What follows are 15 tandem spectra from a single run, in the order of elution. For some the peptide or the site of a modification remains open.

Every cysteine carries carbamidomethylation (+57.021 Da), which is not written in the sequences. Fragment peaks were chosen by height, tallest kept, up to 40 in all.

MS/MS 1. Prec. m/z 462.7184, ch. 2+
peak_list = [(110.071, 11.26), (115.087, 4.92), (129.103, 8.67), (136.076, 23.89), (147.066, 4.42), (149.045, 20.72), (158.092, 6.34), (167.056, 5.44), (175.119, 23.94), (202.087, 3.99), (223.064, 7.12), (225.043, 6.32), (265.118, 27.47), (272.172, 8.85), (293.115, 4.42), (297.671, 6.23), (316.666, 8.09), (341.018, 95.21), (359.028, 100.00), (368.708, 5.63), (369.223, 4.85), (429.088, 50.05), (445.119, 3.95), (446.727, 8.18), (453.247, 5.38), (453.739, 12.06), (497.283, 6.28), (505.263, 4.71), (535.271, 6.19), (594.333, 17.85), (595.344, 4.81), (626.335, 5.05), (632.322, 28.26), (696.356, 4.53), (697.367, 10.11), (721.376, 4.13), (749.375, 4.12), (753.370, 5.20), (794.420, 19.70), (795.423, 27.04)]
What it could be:
1) YEPSETAK [probable, 90%]
PTMs: none
Protein: 1-phosphatidylinositol 4,5-bisphosphate phosphodiesterase delta-1 (PLCD1, P10895)
Residues: 258-265
Observed mass: 923.422 Da
Stretches of unproven order: Y1-E2, S4-K8
Labelled peaks: 632.322 y6+, 265.118 a2+, 136.076 Imm-Y, 129.103 y1-H2O+, 316.666 y6++, 535.271 y5+, 293.115 b2+

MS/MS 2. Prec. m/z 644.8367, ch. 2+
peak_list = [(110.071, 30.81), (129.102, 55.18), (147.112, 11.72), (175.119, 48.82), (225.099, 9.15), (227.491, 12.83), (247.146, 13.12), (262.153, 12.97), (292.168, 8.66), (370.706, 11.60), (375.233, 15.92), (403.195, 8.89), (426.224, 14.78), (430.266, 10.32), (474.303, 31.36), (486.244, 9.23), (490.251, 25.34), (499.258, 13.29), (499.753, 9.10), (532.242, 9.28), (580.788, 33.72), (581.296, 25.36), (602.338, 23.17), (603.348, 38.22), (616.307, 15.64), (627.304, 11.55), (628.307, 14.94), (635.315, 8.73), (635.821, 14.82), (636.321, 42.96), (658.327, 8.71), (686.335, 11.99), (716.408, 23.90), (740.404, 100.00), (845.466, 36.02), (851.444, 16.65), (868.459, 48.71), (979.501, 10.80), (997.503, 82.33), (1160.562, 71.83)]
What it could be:
1) KYEQHEVLSR [confident, 99%]
PTMs: none
Protein: Drebrin-like protein (DBNL, A6H7G2)
Residues: 236-245
Observed mass: 1287.659 Da
Stretches of unproven order: none
Labelled peaks: 740.404 y6+, 997.503 y8+, 1160.562 y9+, 175.119 y1+, 868.459 y7+, 636.321 precursor-NH3++, 603.348 y5+, 580.788 y9++, 474.303 y4+, 110.071 Imm-H, 490.251 y8-H2O++, 851.444 y7-NH3+, 375.233 y3+, 635.821 precursor-H2O++, 426.224 y7-NH3++, 499.258 y8++, 262.153 y2+, 686.335 b5+, 370.706 y6++, 979.501 y8-H2O+, 532.242 b4-NH3+, 403.195 b3-H2O+, 658.327 a5+, 292.168 b2+

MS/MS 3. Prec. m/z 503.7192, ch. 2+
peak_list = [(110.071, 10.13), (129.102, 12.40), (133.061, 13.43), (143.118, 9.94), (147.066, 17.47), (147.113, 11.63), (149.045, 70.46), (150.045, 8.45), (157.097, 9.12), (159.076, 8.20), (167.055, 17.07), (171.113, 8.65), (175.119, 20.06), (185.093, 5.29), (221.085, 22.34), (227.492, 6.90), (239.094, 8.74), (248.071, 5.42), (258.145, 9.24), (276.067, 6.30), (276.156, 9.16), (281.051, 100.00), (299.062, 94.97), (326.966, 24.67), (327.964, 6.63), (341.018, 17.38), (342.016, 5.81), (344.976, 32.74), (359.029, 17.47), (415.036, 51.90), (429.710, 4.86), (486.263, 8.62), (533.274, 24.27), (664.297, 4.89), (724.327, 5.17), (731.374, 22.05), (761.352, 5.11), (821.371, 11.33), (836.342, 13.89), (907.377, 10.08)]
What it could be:
1) DCPTPMGTK [probable, 90%]
PTMs: only the fixed ones
Protein: Prostaglandin G/H synthase 1 (PTGS1, O62664)
Residues: 158-166
Observed mass: 1005.424 Da
Stretches of unproven order: D1-C2, P3-T4, P5-T8
Labelled peaks: 533.274 y5+, 731.374 y7+, 129.102 y1-H2O+, 147.113 y1+, 276.067 b2+, 248.071 a2+

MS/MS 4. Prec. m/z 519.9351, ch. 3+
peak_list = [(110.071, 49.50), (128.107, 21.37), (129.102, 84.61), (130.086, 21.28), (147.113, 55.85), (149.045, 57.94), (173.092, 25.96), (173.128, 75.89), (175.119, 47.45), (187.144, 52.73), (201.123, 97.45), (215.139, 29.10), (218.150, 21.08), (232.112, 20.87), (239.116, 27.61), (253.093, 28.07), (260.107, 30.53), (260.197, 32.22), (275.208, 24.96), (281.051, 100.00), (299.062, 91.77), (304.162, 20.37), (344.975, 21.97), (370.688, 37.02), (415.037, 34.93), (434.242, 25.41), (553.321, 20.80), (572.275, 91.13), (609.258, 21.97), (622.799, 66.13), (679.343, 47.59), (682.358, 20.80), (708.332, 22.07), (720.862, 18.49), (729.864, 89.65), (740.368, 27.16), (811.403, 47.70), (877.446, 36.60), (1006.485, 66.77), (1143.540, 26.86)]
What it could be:
1) VTLTHEEEACLKK [confident, 99%]
PTMs: only the fixed ones
Observed mass: 1556.783 Da
Stretches of unproven order: E7-L11
Labelled peaks: 201.123 b2+, 572.275 y9++, 729.864 y12++, 129.102 y1-H2O+, 173.128 a2+, 1006.485 y8+, 622.799 y10++, 147.113 y1+, 187.144 TL-CO internal, 110.071 Imm-H, 679.343 y11++, 877.446 y7+, 215.139 TL internal, 239.116 TH internal, 1143.540 y9+, 275.208 y2+, 130.086 y1-NH3+, 720.862 y12-H2O++

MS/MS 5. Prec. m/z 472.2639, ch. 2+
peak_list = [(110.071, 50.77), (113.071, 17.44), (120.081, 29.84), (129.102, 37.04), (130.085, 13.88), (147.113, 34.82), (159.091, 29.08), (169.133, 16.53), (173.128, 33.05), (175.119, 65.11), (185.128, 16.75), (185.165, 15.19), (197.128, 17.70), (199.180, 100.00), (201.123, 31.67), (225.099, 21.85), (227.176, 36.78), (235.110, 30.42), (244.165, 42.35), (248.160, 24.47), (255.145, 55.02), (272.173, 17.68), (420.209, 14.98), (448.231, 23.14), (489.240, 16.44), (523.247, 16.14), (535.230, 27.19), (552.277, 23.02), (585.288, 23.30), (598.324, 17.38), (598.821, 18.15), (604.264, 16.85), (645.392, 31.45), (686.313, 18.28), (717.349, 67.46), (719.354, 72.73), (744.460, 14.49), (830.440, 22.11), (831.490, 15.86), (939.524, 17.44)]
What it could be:
1) LLLDQGER [confident, 99%]
PTMs: none
Protein: Cingulin (CGN, F1MYN2)
Residues: 438-445
Observed mass: 942.513 Da
Stretches of unproven order: Q5-E7
Labelled peaks: 199.180 a2+, 717.349 y6+, 175.119 y1+, 227.176 b2+, 830.440 y7+, 604.264 y5+, 489.240 y4+

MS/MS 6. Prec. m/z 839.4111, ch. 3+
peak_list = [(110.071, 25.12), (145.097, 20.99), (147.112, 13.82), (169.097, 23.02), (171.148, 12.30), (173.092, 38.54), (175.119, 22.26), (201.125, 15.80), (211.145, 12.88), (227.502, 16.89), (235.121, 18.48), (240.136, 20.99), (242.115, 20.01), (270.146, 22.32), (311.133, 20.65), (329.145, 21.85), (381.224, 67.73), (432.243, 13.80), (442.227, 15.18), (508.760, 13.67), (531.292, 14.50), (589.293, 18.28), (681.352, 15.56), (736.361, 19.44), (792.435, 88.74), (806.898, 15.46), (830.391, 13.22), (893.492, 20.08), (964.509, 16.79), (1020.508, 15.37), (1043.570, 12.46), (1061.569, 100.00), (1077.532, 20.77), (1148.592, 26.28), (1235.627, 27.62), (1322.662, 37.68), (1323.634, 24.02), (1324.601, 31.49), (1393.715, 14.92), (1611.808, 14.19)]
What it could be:
1) ATSSLSTSGISMASSSPATPSNIPHK [probable, 90%]
PTMs: none
Protein: CAP-Gly domain containing linker protein 1 (CLIP1, A0A3Q1MMB2)
Residues: 145-170
Observed mass: 2515.211 Da
Stretches of unproven order: A1-T2, S3-I10, S11-M12, P20-I23, P24-H25
Labelled peaks: 1061.569 y10+, 792.435 y7+, 381.224 y3+, 173.092 b2+, 1322.662 y13+, 1235.627 y12+, 1148.592 y11+, 110.071 Imm-H, 169.097 PA internal, 270.146 PAT internal, 329.145 b4-H2O+, 145.097 a2+, 893.492 y8+, 242.115 b3-H2O+, 235.121 PH internal, 964.509 y9+, 201.125 SL internal, 1020.508 y21-NH3++, 442.227 b5-H2O+, 1393.715 y14+, 531.292 y10++, 1611.808 y16+, 147.112 y1+, 211.145 IP internal, 1043.570 y10-H2O+

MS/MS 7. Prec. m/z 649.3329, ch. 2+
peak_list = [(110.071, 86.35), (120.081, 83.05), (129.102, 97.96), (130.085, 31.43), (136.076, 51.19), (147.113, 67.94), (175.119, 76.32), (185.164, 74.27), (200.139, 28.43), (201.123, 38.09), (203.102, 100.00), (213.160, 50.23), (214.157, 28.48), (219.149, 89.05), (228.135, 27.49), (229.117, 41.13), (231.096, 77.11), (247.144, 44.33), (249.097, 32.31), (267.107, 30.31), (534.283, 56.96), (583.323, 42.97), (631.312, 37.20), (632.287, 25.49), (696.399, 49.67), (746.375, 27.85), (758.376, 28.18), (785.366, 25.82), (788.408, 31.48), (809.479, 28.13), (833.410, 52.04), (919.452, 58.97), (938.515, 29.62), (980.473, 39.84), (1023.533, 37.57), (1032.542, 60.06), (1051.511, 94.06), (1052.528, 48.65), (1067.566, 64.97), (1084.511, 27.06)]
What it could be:
1) TEEEILHALDK [confident, 99%]
PTMs: none
Protein: Prosaposin (PSAP, P26779)
Residues: 335-345
Observed mass: 1296.651 Da
Stretches of unproven order: T1-E2, H7-D10
Labelled peaks: 203.102 a2+, 129.102 y1-H2O+, 110.071 Imm-H, 231.096 b2+, 147.113 y1+, 1067.566 y9+, 534.283 y9++, 696.399 y6+, 583.323 y5+, 130.085 y1-NH3+, 938.515 y8+, 809.479 y7+

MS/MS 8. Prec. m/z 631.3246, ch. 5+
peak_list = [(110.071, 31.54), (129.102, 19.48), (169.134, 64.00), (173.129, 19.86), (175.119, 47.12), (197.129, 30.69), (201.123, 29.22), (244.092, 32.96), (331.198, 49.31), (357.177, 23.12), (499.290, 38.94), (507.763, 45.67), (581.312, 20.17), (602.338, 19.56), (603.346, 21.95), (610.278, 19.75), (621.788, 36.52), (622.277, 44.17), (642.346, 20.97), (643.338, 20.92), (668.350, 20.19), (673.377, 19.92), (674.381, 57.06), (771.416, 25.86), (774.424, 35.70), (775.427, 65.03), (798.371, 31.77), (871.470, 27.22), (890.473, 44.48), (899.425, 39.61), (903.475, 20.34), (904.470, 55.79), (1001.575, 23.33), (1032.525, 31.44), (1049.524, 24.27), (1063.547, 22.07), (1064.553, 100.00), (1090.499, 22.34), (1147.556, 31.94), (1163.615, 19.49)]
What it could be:
1) RPSLNDDTLNEGVGLVHPSTTAEHIPSPAK [possible, 60%]
Observed mass: 3151.587 Da
Labelled peaks: 899.425 b8+, 499.290 y5+, 798.371 b7+, 110.071 Imm-H, 201.123 y2-NH3+, 871.470 y17++, 668.350 y13++, 581.312 y17+++, 129.102 y1-H2O+

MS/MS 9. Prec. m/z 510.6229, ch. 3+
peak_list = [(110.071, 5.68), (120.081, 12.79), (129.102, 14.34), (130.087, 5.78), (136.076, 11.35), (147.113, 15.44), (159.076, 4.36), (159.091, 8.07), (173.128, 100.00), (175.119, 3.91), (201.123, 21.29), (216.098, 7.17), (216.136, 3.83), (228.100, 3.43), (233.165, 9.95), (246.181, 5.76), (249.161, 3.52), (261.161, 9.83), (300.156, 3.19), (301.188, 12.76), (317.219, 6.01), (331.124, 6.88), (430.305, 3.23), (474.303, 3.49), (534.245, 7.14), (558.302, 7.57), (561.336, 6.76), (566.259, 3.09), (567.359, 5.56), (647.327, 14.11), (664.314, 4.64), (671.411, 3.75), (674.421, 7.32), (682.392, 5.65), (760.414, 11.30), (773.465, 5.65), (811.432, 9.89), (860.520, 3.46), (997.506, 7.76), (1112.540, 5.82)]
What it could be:
1) SKLADLEDALQKAK [probable, 90%]
PTMs: none
Observed mass: 1528.847 Da
Stretches of unproven order: S1-K2, L3-E7, D8-L10, Q11-A13
Labelled peaks: 201.123 y2-NH3+, 147.113 y1+, 129.102 y1-H2O+, 130.087 y1-NH3+, 773.465 y7+, 216.136 b2+, 474.303 y4+

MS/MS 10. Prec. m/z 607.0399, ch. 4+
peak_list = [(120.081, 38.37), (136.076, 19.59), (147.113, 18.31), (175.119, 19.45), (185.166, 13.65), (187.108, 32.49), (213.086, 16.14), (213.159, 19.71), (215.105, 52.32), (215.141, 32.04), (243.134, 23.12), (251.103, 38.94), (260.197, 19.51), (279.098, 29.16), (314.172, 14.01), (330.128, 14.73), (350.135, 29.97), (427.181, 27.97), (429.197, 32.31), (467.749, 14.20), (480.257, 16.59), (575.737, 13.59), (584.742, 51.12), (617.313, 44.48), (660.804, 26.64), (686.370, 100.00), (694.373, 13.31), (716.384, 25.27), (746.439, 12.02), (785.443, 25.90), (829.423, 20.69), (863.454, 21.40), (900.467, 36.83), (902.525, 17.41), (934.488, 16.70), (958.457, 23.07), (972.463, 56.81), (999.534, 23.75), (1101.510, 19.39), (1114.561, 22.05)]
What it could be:
1) LRFPAEDEFPDLSGHNNHMAK [possible, 60%]
Observed mass: 2424.130 Da
Labelled peaks: 120.081 Imm-F, 660.804 y12++, 958.457 b8+, 829.423 b7+, 147.113 y1+
Another precursor seems to contribute: VDVDVPDVDIK (2+, m/z 607.32): 215.105 b2+, 260.197 y2+, 314.172 b3+, 429.197 b4+, 686.370 y6+, 785.443 y7+, 900.467 y8+, 999.534 y9+, 1114.561 y10+

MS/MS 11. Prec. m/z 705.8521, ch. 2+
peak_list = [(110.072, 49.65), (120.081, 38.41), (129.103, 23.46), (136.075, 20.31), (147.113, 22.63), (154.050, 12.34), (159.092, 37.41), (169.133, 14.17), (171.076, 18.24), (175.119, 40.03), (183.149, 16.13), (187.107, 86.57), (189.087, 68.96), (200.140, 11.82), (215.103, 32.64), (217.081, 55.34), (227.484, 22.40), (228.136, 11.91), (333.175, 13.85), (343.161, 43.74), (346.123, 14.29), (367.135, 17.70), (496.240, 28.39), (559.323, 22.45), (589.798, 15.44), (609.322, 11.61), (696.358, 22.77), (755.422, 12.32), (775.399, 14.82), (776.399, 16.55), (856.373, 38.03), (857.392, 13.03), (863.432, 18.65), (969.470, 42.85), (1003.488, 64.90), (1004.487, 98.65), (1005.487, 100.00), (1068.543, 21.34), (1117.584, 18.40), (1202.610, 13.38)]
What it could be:
1) DVQVLCSLYGEK [confident, 99%]
PTMs: only the fixed ones
Protein: Envoplakin (EVPL, E1B9N6)
Residues: 613-624
Observed mass: 1409.690 Da
Stretches of unproven order: D1-V2, G10-E11
Labelled peaks: 187.107 a2+, 343.161 b3+, 969.470 y8+, 856.373 y7+, 215.103 b2+, 496.240 y4+, 129.103 y1-H2O+, 696.358 y6+, 147.113 y1+, 1068.543 y9+, 136.075 Imm-Y, 589.798 y10-H2O++, 333.175 y3+, 609.322 y5+
Another precursor seems to contribute: SEEWVDNHLPMTDAELAR (3+, m/z 704.99): 175.119 y1+, 217.081 b2+, 346.123 b3+, 559.323 y5+, 775.399 y7+, 1003.488 y9+

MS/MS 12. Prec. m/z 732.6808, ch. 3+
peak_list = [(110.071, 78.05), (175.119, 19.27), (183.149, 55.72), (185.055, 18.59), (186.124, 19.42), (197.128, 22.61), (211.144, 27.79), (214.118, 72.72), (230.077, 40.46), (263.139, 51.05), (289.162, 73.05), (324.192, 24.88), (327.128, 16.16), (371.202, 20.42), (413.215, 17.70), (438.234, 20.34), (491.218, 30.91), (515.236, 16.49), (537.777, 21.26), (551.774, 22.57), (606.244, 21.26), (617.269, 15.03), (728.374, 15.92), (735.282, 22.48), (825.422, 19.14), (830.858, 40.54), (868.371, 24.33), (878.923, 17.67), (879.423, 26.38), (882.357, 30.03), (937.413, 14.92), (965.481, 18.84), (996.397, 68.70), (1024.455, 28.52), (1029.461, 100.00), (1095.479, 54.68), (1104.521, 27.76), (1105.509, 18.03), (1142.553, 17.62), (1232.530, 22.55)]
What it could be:
1) DNPLVNYTHLPSEVMDHSK [probable, 90%]
PTMs: none
Protein: Sulfotransferase 1B1 (SULT1B1, Q3T0Y3)
Residues: 235-253
Observed mass: 2195.021 Da
Stretches of unproven order: D1-N2, V5-H9, P11-V14, M15-D16, H17-K19
Labelled peaks: 1029.461 y9+, 110.071 Imm-H, 230.077 b2+, 879.423 y15++ iso1, 371.202 y3+, 878.923 y15++, 1142.553 y10+, 515.236 y9++, 327.128 b3+, 617.269 y5+

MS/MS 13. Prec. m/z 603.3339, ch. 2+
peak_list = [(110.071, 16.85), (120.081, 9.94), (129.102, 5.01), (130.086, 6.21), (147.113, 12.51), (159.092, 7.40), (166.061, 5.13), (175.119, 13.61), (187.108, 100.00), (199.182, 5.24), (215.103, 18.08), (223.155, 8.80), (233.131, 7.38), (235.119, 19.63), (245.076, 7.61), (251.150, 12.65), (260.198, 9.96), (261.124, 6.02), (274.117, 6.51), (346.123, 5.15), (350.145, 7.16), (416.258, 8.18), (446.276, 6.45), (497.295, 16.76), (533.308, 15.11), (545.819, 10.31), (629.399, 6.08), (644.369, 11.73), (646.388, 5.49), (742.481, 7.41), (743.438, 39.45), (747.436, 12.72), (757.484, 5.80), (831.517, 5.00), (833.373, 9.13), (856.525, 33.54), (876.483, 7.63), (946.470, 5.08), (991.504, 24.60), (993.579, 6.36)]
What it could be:
1) LVM(ox)EAICILK [probable, 90%]
PTMs: oxidation on M3
Protein: Dynein axonemal heavy chain 7 (DNAH7, F1N5R7)
Residues: 2706-2715
Observed mass: 1204.653 Da
Stretches of unproven order: L1-A5
Labelled peaks: 533.308 y4+, 147.113 y1+, 260.198 y2+, 833.373 b7+, 130.086 y1-NH3+, 646.388 y5+, 946.470 b8+, 129.102 y1-H2O+

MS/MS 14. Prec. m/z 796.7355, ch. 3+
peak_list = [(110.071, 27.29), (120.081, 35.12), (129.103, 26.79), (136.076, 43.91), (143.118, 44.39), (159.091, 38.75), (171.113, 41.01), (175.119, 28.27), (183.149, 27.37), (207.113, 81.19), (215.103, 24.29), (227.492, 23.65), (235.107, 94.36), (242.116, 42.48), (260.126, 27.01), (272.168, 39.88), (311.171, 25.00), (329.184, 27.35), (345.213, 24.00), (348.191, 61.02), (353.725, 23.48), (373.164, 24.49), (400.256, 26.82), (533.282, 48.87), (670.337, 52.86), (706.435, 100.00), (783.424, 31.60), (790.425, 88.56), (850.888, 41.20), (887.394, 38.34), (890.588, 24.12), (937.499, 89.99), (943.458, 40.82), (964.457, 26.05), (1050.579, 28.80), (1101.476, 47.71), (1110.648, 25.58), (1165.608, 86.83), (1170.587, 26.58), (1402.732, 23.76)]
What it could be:
1) SFLLNLGKDDNNLCLHFNPR with an M+1 precursor [probable, 90%]
PTMs: only the fixed ones
Observed mass: 2387.185 Da (M+1 peak)
Stretches of unproven order: S1-F2, L4-N11, N12-L13, F17-N18
Labelled peaks: 235.107 b2+, 207.113 a2+, 348.191 b3+, 670.337 y5+, 533.282 y4+, 943.458 y7+, 272.168 y2+, 120.081 Imm-F, 783.424 y6+, 175.119 y1+, 110.071 Imm-H, 1170.587 y9+

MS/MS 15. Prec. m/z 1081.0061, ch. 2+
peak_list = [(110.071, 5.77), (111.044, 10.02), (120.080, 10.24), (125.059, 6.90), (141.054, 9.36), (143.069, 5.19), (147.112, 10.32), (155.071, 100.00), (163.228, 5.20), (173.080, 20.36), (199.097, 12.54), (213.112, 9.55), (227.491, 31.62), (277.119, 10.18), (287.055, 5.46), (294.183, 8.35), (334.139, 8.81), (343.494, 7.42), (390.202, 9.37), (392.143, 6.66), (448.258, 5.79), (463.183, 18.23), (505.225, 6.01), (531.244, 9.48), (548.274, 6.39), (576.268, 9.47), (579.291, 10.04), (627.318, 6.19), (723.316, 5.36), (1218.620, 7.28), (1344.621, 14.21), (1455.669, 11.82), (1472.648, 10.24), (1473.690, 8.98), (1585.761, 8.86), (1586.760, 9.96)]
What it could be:
1) ADFELLQDFTCLEMMAVK [probable, 90%]
PTMs: only the fixed ones
Protein: BPI fold containing family A, member 2C (BSP30C, Q0PH99)
Residues: 54-71
Observed mass: 2159.998 Da
Stretches of unproven order: A1-F3, D8-E13, M15-V17
Labelled peaks: 463.183 b4+, 1344.621 y11+, 147.112 y1+, 120.080 Imm-F, 1472.648 y12+, 579.291 y5+, 1586.760 y13+ iso1, 576.268 b5+, 390.202 FEL internal, 1585.761 y13+, 334.139 b3+, 392.143 DFE internal, 548.274 a5+, 505.225 DFEL internal, 448.258 y4+

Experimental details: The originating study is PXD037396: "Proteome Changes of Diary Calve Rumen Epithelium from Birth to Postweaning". The sample was taken from Bos taurus. Sample conditions: strain: Holstein; material: rumen epithelium. The proteins underwent trypsin digestion. Mass spectrometer Q Exactive HF, fragmentation HCD.